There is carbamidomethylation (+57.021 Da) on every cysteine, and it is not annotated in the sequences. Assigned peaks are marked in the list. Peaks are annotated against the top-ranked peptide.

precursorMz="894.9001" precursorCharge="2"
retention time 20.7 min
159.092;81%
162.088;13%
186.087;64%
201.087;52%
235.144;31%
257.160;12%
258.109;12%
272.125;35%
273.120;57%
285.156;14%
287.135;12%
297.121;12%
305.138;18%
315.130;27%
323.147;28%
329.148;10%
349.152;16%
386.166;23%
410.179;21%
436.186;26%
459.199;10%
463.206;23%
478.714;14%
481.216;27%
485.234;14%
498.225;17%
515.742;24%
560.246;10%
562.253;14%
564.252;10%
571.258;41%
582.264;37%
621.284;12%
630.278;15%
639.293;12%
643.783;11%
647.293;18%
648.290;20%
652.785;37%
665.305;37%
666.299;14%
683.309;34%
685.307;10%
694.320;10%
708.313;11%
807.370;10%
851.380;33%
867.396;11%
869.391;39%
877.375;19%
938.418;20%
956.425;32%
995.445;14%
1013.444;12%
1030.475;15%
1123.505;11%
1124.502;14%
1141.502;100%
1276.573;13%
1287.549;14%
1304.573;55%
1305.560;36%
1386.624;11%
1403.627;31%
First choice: unidentified
Observed mass: 1787.786 Da

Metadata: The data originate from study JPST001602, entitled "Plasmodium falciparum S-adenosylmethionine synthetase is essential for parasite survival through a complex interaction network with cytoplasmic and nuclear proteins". Enzymatic digestion was performed using trypsin. Fragmentation method: HCD.